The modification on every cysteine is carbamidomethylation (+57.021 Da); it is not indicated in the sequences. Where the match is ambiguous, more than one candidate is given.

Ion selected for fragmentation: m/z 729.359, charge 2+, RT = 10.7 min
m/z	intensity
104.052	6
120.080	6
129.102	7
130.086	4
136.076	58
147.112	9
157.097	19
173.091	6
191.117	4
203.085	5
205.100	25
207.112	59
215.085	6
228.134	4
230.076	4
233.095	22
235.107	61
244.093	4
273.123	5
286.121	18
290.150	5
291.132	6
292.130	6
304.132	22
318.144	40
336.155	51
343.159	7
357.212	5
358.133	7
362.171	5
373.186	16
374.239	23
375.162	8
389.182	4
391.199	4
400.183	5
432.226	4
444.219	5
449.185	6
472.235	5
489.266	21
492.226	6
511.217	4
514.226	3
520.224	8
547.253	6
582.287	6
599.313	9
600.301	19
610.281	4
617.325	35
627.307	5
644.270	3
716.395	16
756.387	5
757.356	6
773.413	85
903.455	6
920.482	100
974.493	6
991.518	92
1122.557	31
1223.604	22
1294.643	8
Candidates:
- YATMAFGVQDNLK [0.99]
Modifications: none
Share of listed intensity explained: 90%
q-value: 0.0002
Matched peaks: 920.482 -> y8 | 991.518 -> y9 | 773.413 -> y7 | 235.107 -> b2 | 207.112 -> a2 | 136.076 -> imm. Y | 336.155 -> b3 | 318.144 -> b3-18 | 617.325 -> y5 | 1122.557 -> y10 | 205.100 -> internal TM-28 | 374.239 -> y3 | 1223.604 -> y11 | 304.132 -> internal ATM | 233.095 -> internal TM | 489.266 -> y4 | 600.301 -> y5-17 | 157.097 -> internal GV | 286.121 -> internal ATM-18 | 716.395 -> y6 | 147.112 -> y1 | 599.313 -> y5-18 | 1294.643 -> y12 | 520.224 -> b5-18 | 129.102 -> y1-18 | 358.133 -> internal QDN | 343.159 -> internal VQD | 449.185 -> b4-18 | 974.493 -> y9-17 | 215.085 -> internal TM-18 | 903.455 -> y8-17 | 120.080 -> imm. F | 104.052 -> imm. M | 173.091 -> internal AT | 203.085 -> internal MA | 472.235 -> y4-17 | 756.387 -> y7-17 | 357.212 -> y3-17 | 400.183 -> internal GVQD | 432.226 -> internal FGVQ | 230.076 -> internal DN | 244.093 -> internal QD | 130.086 -> y1-17 | 228.134 -> internal VQ

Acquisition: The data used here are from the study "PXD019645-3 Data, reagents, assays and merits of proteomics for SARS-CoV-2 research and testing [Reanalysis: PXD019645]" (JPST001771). Sample conditions: material: cells. The proteins underwent trypsin digestion. Source instrument: Orbitrap Fusion Lumos.